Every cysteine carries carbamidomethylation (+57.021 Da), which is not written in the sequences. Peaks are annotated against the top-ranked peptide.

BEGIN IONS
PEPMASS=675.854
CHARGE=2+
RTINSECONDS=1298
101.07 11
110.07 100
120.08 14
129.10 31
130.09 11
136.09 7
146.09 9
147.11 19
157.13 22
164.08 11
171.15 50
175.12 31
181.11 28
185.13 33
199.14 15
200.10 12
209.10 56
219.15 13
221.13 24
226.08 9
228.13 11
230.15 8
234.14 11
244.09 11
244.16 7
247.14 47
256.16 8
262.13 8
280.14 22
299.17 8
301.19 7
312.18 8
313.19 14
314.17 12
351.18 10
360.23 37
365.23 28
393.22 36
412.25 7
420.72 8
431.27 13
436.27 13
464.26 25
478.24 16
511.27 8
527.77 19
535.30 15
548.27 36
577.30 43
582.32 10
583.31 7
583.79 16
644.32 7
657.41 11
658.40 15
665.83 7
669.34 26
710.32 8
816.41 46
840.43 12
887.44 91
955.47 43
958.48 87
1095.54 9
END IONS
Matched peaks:
* 101.07 = imm(Q)
* 110.07 = imm(H)
* 120.08 = imm(F)
* 157.13 = a2
* 175.12 = y1
* 181.11 = int. AH-CO
* 185.13 = b2
* 200.10 = int. AQ
* 209.10 = int. AH
* 256.16 = b3
* 280.14 = int. AHA
* 312.18 = y2
* 351.18 = int. AHAA
* 365.23 = a4
* 393.22 = b4
* 420.72 = b9²⁺
* 464.26 = b5
* 511.27 = y4
* 535.30 = b6
* 548.27 = y10²⁺
* 583.79 = y11²⁺
* 669.34 = y6
* 816.41 = y7
* 840.43 = b9
* 887.44 = y8
* 958.48 = y9
* 1095.54 = y10
Assignment: ALAHAAFSAAQHR
ID confidence: 99%
Protein: ER membrane protein complex subunit 5 (MMGT1, Q8N4V1)
Residues: 16-28
Species: Homo sapiens
Precursor neutral mass: 1349.693 Da

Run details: Origin (species): Homo sapiens. Experimental condition: run type: fraction series; strain: MHCC97H; material: cells; health: hepatocellular carcinoma; method: Q Exactive, data-dependent LC-MS/MS. Fragmentation mode: HCD.